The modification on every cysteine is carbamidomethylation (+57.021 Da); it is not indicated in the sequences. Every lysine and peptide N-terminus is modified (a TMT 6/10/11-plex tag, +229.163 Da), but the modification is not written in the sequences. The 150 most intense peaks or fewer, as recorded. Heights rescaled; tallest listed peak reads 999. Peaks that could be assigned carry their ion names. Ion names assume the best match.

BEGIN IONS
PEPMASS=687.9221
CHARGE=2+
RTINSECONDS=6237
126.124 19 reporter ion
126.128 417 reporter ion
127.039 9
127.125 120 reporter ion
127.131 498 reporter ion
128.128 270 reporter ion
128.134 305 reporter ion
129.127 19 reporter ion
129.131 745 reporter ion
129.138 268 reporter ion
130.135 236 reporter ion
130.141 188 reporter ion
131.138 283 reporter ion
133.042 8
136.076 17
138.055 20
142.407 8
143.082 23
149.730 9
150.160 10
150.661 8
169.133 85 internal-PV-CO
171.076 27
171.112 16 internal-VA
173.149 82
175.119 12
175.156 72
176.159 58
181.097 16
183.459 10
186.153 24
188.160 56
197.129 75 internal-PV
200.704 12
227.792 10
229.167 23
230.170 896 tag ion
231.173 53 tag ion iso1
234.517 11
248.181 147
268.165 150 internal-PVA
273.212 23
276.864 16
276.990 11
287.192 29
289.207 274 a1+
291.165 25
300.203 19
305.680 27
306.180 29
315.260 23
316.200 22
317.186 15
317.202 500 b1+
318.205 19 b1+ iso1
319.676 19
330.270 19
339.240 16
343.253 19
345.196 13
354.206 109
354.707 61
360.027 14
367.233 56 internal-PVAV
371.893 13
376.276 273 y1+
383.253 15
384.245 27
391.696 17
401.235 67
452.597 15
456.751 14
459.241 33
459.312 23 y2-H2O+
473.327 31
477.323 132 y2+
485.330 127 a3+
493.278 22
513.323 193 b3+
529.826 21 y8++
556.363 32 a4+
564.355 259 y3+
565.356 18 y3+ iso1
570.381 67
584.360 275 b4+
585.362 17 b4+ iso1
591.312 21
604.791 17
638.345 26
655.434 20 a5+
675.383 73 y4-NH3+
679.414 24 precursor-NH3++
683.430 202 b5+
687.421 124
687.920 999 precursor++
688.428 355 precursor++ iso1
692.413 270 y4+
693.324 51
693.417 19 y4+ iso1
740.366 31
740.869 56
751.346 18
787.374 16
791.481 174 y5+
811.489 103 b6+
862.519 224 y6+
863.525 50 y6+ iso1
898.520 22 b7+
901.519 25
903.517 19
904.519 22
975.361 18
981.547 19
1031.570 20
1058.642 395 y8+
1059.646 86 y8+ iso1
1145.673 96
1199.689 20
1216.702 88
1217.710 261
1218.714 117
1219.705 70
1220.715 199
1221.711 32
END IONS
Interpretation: SPVAVQSTK (0.99)
Share of listed intensity explained: 77% | Bond coverage: 7 of 8 | Protein: Delta(3,5)-Delta(2,4)-dienoyl-CoA isomerase, mitochondrial (ECH1, Q13011) | Species: Homo sapiens

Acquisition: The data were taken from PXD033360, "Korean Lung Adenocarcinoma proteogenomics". In terms of species, the sample is from Homo sapiens. The sample was digested using trypsin. Acquired on Q Exactive with HCD.